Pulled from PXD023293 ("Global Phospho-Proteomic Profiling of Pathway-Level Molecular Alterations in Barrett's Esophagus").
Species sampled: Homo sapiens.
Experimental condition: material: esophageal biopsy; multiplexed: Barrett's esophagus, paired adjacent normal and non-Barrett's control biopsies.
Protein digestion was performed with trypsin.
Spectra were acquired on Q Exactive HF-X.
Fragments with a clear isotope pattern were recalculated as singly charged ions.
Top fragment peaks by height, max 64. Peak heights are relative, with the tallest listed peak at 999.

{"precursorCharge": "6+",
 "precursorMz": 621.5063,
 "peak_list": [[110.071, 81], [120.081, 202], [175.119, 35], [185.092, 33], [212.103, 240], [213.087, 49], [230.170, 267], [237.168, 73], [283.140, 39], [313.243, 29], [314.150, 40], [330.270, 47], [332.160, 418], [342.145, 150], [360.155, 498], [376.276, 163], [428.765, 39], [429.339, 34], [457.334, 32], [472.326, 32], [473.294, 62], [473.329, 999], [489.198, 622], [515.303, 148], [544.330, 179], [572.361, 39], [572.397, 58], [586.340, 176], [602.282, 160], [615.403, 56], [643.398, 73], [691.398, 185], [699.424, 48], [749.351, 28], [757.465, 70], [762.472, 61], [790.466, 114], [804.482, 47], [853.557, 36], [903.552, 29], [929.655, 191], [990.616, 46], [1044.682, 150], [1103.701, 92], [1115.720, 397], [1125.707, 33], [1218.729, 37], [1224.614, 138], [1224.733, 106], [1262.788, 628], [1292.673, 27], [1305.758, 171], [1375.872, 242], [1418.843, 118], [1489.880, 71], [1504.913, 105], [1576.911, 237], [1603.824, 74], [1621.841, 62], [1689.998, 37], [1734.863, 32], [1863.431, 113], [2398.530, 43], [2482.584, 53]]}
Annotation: y1 +R (175.119); y5 (853.557); y6 +H (990.616); y7 +L (1103.701); y8 +D (1218.729); y9 +S (1305.758); y10 +L (1418.843); y11 +A (1489.880); y12 +S (1576.911); y13 +L (1689.998); b3 +[TMT6plex]-VAD (515.303); b4 +A (586.340); b5 +L (699.424); b14 (1621.841); b14-H2O (1603.824); b15-H2O (1734.863); imm(H) (110.071); tag ion (230.170)
Candidate: [TMT6plex]-VADALTNAVAHVDDMPNALSALSDLHAHK[TMT6plex]LR
Conf.: highly likely
Mods: a TMT 6/10/11-plex tag on the N-terminus and a TMT 6/10/11-plex tag on K29; Theoretical neutral mass: 3722.9932 Da; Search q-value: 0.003; From protein: Hemoglobin subunit alpha (HBA1, P69905); Measured neutral mass: 3722.994 Da; Residues whose order the peaks leave open: V1-D3, T6-D14, M15-A18, A27-L30